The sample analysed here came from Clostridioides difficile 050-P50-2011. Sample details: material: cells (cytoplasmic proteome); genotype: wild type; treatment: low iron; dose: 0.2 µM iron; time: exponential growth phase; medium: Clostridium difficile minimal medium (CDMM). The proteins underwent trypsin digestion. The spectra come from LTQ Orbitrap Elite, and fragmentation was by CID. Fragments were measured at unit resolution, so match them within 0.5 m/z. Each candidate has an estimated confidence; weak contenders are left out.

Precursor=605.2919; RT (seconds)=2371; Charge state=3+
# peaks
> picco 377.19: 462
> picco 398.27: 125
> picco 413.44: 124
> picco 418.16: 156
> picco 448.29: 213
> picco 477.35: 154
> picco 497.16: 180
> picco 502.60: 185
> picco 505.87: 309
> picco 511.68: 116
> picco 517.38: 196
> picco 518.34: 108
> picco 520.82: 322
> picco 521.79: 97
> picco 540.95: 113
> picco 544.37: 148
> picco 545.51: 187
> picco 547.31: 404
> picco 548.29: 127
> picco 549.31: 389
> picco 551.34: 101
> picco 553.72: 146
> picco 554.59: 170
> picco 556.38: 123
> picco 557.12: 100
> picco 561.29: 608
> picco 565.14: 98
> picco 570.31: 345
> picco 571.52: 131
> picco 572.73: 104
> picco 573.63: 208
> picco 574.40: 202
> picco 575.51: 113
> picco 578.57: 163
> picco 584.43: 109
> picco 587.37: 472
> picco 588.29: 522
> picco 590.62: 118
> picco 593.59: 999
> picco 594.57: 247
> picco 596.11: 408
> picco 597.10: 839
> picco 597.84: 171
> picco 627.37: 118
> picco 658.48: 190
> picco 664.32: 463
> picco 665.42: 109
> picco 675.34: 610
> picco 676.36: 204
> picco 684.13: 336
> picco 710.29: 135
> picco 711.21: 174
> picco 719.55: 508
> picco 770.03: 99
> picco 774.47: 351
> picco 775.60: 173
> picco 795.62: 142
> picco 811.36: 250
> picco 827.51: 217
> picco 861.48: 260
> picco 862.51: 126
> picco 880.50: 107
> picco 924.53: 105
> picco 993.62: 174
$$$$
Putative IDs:
  KM(ox)DGVYDQSVNIATEK (99%)
Mods: oxidation on M2
Formula: C76H124N20O29S
Calculated monoisotopic mass: 1812.8564 Da
Mass error: -1.4 ppm
Matched intensity: 37%
Precursor neutral mass: 1812.854 Da
Annotation: 377.19 (y3), 413.44 (b7²⁺), 448.29 (y4), 477.35 (b8²⁺), 520.82 (b9²⁺), 547.31 (b5), 548.29 (b5+i), 561.29 (y5), 570.31 (b10²⁺), 627.37 (b11²⁺), 675.34 (y6), 676.36 (y6+i), 684.13 (y12²⁺ or b12²⁺), 710.29 (b6), 719.55 (b13²⁺), 770.03 (y14²⁺ or b14²⁺), 774.47 (y7), 775.60 (y7+i), 861.48 (y8), 862.51 (y8+i)